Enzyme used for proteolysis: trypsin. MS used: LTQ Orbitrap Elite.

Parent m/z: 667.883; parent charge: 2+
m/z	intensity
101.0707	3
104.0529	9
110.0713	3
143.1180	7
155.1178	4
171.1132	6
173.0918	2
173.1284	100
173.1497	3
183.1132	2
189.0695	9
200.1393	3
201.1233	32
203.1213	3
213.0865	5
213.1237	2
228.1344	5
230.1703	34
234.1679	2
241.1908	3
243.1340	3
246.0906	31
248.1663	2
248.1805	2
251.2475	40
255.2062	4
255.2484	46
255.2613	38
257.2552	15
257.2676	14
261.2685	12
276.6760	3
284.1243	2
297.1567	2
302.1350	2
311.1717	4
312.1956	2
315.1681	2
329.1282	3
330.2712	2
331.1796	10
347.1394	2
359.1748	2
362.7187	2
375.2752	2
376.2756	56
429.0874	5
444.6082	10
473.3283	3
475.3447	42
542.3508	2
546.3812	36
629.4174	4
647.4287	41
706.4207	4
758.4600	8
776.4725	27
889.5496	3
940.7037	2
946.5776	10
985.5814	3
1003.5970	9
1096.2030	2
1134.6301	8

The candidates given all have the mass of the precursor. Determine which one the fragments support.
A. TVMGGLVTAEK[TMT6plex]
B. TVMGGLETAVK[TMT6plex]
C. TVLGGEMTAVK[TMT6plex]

B

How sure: 99%
Fragment ions: 104.0529: imm(M) | 143.1180: internal GL-28 | 171.1132: internal GL | 173.0918: internal TA | 173.1284: a2 | 183.1132: b2-18 | 189.0695: internal MG | 201.1233: b2 | 228.1344: internal GGL | 230.1703: whole tag | 243.1340: internal LE | 246.0906: internal MGG | 284.1243: internal ETA-18 | 302.1350: internal ETA | 359.1748: internal MGGL | 376.2756: y1 | 475.3447: y2 | 546.3812: y3 | 629.4174: y4-18 | 647.4287: y4 | 758.4600: y5-18 | 776.4725: y5 | 889.5496: y6 | 946.5776: y7 | 985.5814: y8-18 | 1003.5970: y8 | 1134.6301: y9